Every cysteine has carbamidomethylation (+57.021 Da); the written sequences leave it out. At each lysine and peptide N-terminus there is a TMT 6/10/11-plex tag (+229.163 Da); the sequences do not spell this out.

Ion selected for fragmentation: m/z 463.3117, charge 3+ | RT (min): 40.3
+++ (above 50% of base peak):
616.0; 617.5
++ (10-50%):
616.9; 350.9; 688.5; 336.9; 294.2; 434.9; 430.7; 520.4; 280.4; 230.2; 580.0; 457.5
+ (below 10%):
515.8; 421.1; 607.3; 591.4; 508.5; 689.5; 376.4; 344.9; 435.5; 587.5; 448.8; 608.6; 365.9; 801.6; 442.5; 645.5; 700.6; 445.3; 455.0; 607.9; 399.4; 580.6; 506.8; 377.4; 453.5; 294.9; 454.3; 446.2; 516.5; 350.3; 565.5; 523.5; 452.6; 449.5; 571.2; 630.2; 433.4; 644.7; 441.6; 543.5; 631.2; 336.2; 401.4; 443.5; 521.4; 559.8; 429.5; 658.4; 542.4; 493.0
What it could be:
* KLPAGSK (confidence 98%)
Error: -2.5 ppm
Share of listed intensity explained: 28%
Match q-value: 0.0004
Protein: SIN3-HDAC complex-associated factor (SINHCAF, Q9NP50)
Neutral mass: 1386.913 Da
Order not shown by the fragments: G5-S6
Peak annotations: 294.2 b(1)^2+ | 344.9 y(5)^2+ | 350.9 b(2)^2+ | 376.4 y(1) | 399.4 b(3)^2+ | 434.9 b(4)^2+ | 457.5 prec-H2O^3+ | 520.4 y(3) | 521.4 y(3) 13C | 587.5 b(1) | 591.4 y(4) | 688.5 y(5) | 689.5 y(5) 13C | 700.6 b(2) | 801.6 y(6)

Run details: The sample was obtained from Homo sapiens. Protease for the digest: trypsin. The peptide ions were fragmented by CID; the mass spectrometer was Orbitrap Fusion Lumos. Fragment tolerance: 0.5 m/z.